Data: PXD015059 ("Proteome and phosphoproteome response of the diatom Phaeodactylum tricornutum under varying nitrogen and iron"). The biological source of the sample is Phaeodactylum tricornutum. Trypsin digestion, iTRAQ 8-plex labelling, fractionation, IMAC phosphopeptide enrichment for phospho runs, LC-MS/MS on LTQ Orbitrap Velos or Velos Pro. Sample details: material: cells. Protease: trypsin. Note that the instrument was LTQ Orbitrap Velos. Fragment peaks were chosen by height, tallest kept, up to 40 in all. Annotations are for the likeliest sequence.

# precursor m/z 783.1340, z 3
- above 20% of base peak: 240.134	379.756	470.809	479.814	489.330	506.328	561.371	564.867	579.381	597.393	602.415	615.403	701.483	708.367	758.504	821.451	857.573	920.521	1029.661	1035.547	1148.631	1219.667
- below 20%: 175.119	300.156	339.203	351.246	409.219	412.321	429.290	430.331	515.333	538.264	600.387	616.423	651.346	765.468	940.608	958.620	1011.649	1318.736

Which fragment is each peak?
y1 +R: 175.119
y3 +FS: 409.219
y4 +E: 538.264
y5 +L: 651.346
y6 +G: 708.367
y7 +L: 821.451
y8 +V: 920.521
y9 +D: 1035.547
y10 +L: 1148.631
y11 +A: 1219.667
y12 +V: 1318.736
b2 +(itraq8)-AL: 489.330
b3 +I: 602.415
b4 +V: 701.483
b5 +G: 758.504
b6 +V: 857.573
b7 +T: 958.620
b8 +A: 1029.661
b7-18: 940.608
b8-18: 1011.649
internal-ALD: 300.156

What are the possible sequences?
(itraq8)-ALIVGVTAVALDVLGLEFSR (0.99)

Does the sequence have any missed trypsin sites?
Count: 0.